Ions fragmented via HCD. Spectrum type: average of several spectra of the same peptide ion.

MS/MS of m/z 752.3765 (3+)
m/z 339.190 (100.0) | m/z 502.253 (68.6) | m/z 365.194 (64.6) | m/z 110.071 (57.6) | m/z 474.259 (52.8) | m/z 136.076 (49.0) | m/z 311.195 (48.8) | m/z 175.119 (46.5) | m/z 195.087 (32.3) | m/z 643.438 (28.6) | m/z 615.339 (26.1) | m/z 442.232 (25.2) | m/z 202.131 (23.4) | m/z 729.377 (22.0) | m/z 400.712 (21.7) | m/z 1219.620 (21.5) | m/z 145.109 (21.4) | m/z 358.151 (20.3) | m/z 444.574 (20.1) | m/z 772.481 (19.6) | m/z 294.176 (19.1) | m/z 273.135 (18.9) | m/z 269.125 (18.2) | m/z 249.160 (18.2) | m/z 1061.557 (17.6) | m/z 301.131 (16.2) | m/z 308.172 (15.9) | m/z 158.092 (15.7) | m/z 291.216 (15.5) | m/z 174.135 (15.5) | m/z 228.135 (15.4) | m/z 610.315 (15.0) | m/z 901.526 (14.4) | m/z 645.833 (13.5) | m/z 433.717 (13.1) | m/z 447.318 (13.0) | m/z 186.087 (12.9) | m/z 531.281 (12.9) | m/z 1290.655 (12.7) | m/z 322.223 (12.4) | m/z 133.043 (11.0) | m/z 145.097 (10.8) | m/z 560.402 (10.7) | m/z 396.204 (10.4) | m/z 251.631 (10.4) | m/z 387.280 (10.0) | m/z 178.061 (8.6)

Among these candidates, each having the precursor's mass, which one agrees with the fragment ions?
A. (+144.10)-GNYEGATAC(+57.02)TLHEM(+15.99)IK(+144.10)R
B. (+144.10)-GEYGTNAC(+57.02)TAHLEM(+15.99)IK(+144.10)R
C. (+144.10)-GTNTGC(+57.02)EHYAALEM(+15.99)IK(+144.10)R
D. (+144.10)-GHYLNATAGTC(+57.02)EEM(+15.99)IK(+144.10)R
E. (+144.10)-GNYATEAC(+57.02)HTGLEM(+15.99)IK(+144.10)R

Option D: (+144.10)-GHYLNATAGTC(+57.02)EEM(+15.99)IK(+144.10)R. Count the b and y ions that match: 4 for A, 4 for B, 4 for C, 12 for D and 4 for E.

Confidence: firm, 99%
Interpreted peaks: 110.071: immonium H; 133.043: immonium C(cam); 136.076: immonium Y; 145.109: whole tag; 158.092: y1-17; 174.135: a1; 175.119: y1; 186.087: int NA; 202.131: b1; 228.135: int LN; 251.631: b3^2+; 273.135: int HY-28; 301.131: int HY; 308.172: b4^2+; 311.195: a2; 339.190: b2; 365.194: b5^2+; 400.712: b6^2+; 442.232: b7-18^2+; 447.318: y2; 474.259: a3; 502.253: b3; 560.402: y3; 615.339: b4; 643.438: y4-64; 729.377: b5; 772.481: y5-64; 901.526: y6-64; 1061.557: y7-64; 1219.620: y9-64; 1290.655: y10-64